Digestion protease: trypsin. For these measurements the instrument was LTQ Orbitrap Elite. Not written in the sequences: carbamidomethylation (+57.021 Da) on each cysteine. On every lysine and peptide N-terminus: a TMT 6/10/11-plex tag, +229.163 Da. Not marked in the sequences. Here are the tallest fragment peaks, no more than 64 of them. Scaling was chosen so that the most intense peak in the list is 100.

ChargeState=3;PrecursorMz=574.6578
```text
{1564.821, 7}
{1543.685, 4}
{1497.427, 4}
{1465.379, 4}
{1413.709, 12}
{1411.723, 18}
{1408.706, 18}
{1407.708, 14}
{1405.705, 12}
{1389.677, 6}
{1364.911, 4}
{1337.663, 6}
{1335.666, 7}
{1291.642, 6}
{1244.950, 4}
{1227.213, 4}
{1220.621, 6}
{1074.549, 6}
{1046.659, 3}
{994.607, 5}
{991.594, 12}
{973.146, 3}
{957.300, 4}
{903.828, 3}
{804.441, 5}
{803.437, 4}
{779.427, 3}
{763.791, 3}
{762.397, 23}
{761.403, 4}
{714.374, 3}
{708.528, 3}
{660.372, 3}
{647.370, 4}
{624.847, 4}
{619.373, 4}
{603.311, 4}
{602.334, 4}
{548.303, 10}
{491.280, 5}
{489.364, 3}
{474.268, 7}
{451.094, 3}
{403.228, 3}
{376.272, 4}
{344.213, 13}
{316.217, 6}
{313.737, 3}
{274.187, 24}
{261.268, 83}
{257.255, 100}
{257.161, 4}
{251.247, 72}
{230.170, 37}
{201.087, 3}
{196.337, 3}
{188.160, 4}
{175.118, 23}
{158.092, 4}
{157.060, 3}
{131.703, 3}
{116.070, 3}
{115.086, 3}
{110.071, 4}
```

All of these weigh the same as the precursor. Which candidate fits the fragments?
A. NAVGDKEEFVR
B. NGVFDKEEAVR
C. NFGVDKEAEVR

The peptide is NFGVDKEAEVR (C).

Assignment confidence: almost certain, 99%
Annotation: 158.092 = y1-NH3, 175.118 = y1, 230.170 = tag ion, 257.161 = y2-NH3, 274.187 = y2, 316.217 = a1, 344.213 = b1, 403.228 = y3, 474.268 = y4, 491.280 = b2, 548.303 = b3, 602.334 = int(DKE), 603.311 = y5, 619.373 = a4, 624.847 = b7++, 647.370 = b4, 660.372 = b8++, 762.397 = b5